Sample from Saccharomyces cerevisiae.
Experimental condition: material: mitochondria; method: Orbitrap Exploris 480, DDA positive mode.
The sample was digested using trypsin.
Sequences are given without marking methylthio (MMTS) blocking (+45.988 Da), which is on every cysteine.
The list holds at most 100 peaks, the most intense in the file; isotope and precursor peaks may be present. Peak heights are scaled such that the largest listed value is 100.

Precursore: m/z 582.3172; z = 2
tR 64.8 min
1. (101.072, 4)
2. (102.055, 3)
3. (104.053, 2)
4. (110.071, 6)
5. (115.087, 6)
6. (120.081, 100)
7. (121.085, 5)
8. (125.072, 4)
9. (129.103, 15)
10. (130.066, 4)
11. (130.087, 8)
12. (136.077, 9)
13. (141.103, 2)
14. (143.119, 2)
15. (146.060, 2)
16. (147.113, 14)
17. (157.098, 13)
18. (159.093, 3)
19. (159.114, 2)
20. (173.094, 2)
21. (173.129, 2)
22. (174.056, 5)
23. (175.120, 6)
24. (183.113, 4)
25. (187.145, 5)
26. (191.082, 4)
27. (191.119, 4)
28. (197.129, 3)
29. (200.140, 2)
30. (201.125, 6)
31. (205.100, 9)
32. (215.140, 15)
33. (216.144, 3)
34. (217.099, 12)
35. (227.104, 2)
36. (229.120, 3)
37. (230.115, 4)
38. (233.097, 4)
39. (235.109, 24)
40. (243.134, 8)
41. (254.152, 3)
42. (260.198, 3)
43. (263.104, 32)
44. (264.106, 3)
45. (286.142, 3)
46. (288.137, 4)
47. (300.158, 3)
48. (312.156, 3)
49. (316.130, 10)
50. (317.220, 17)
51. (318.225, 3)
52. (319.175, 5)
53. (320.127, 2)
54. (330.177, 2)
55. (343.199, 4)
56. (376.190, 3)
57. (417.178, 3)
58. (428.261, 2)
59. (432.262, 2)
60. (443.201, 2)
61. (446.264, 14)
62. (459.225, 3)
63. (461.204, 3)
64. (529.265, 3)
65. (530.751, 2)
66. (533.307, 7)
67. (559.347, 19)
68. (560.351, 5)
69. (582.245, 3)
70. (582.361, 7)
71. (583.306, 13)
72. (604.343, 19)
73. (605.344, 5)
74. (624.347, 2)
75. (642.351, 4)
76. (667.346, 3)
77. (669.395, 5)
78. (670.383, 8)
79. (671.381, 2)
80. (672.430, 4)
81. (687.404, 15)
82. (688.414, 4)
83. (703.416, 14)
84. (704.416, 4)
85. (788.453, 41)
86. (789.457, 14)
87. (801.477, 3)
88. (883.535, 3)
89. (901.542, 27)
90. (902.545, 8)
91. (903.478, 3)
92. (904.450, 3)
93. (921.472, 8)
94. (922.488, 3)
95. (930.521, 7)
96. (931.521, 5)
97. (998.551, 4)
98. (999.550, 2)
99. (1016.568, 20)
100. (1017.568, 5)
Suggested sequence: FDLTQLEGIK
Reliability: 0.99
Formula: C53H86N12O17
Intensity explained: 64%
Cleavages seen: 9 of 9
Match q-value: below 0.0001
Protein's organism: Saccharomyces cerevisiae
Residues whose order the peaks leave open: none
Identified fragments:
Q immonium	101.072
E immonium	102.055
F immonium	120.081
F immonium iso1	121.085
y1-H2O	129.103
y1-NH3	130.087
y1	147.113
LT-CO internal	187.145
LT-H2O internal	197.129
DL-CO internal	201.125
LT internal	215.140
LT internal iso1	216.144
DL internal	229.120
TQ internal	230.115
a2	235.109
LE internal	243.134
y2	260.198
b2	263.104
b2 iso1	264.106
LEG internal	300.158
y3	317.220
y3 iso1	318.225
LTQ internal	343.199
b3	376.190
y4	446.264
b4-H2O	459.225
y5	559.347
y5 iso1	560.351
y6-H2O	669.395
y6-NH3	670.383
y6-NH3 iso1	671.381
y6	687.404
y6 iso1	688.414
y7	788.453
y7 iso1	789.457
y8-H2O	883.535
y8	901.542
y8 iso1	902.545
b8	904.450
y9-H2O	998.551
y9-H2O iso1	999.550
y9	1016.568
y9 iso1	1017.568